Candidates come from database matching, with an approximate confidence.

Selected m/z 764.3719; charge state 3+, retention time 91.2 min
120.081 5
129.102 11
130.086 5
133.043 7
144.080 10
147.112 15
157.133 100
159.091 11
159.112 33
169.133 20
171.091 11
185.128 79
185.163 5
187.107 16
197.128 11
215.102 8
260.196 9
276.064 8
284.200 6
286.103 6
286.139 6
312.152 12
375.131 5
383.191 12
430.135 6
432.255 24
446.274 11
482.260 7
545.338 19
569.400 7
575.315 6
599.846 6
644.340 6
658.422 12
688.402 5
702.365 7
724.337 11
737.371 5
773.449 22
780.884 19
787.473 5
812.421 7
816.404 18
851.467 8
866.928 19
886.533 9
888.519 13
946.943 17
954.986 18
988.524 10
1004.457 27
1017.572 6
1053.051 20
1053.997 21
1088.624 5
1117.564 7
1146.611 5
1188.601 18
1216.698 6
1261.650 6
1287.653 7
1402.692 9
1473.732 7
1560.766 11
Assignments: y1 = 147.11, y2 = 260.20, y3 = 446.27, y4 = 575.32, y5 = 688.40, y6 = 851.47, y7 = 988.52, y8 = 1117.56, y9 = 1188.60, y10^2 = 644.34, y11 = 1402.69, y12 = 1473.73, y12^2 = 737.37, y13 = 1560.77, y13^2 = 780.88, y14^2 = 816.40, y15^2 = 866.93, y16^2 = 946.94, y17^2 = 1004.46, y18^2 = 1054.00, b2 = 185.13, y1-18 = 129.10, y1-17 = 130.09, a2 = 157.13, int(VD) = 215.10, int(DC[+57.0215]) = 276.06, int(ADV) = 286.14, int(VDC[+57.0215]) = 375.13, immonium C(cam) = 133.04, immonium W = 159.09
Best match: AIVDC[+57.0215]TASADVAEHYLEWLK, probability 99%
Mods: carbamidomethylation on C5
Molecular formula: C102H155N25O33S
Precursor mass error: -0.0 ppm
Matched intensity: 56%
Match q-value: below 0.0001
Order not fixed by the main ion series: A1-I2
Another precursor seems to contribute: SVPVDAVFSKDEMIDIIGVTR, charge 3, m/z 764.40; its peaks: b2 = 187.11, y4 = 432.26, y5 = 545.34, y6 = 658.42, y7 = 773.45, y8 = 886.53, y9 = 1017.57, y10 = 1146.61, y11 = 1261.65

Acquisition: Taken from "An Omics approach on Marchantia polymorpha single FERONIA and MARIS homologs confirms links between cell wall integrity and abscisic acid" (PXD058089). The specimen is from Marchantia polymorpha. Sample details: run type: fraction series; material: thallus with rhizoids; pooled conditions: Tak-1, Tak-2, Mpfer-1, Mpmri-1; extract: strong cation exchange fractionation; fraction: SCX fraction 8. Protein digestion was performed with trypsin. The instrument in this experiment was Q Exactive Plus; ions were fragmented by HCD.